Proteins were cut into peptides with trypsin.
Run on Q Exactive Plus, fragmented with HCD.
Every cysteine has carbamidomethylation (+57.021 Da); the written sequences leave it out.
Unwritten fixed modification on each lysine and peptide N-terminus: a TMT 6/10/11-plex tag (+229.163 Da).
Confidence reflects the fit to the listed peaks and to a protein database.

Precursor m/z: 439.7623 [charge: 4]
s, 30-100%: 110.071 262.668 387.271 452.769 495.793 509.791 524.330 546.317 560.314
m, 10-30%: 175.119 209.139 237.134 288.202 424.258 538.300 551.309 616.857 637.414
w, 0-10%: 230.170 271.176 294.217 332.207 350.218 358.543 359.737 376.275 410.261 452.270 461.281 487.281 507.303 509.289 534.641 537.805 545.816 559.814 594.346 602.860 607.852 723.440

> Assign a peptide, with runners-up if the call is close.
1. KMEGNTLHVLR | 99%

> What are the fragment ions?
b5 2+ 509.79
y4 524.33
b6 2+ 560.31
y3 387.27
H immonium 110.07
y4 2+ 262.67
b4 2+ 452.77
y1 175.12
b6-H2O 2+ 551.31
y2 288.20
b7 2+ 616.86
b3 2+ 424.26
internal-HV 237.13
internal-HV-CO 209.14
y5 637.41
intact tag 230.17
y4-NH3 507.30
b2 2+ 359.74
y2-NH3 271.18
b1 2+ 294.22
b7-H2O 2+ 607.85
internal-LHV 350.22

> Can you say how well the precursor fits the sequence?
The theoretical value, m/z 439.7631, yields a relative error of -1.7 ppm.

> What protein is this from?
N-acetyltransferase-like protein (CTHT_0036120, G0S7A1, Chaetomium thermophilum), residues 305 to 315.

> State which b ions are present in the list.
b1, b2, b3, b4, b5, b6 and b7.